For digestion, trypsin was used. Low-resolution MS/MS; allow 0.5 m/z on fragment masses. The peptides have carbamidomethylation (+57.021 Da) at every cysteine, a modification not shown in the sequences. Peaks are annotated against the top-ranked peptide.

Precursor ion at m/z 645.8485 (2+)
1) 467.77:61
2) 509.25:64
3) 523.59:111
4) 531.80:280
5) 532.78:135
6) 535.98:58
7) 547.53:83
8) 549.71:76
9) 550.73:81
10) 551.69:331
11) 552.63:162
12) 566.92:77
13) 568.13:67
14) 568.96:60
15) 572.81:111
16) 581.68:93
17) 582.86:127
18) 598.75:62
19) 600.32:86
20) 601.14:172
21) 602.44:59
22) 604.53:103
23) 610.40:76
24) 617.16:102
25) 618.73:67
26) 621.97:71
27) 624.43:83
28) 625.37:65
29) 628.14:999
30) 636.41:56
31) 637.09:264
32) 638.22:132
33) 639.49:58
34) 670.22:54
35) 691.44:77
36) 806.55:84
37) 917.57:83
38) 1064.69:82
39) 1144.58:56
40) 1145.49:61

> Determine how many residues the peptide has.
It has 11 residues.

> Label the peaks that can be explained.
467.77	y8++
523.59	b9++ or y9-H2O++
572.81	b10++ or y10-H2O++
600.32	b5
604.53	y5
637.09	p-H2O++
691.44	y6
806.55	y7
917.57	y8-NH3
1145.49	y10-NH3

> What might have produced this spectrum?
1) KVEQDSKETVK, 0.99

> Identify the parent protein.
PHD finger protein 3 (PHF3, Q92576), residues 317 to 327.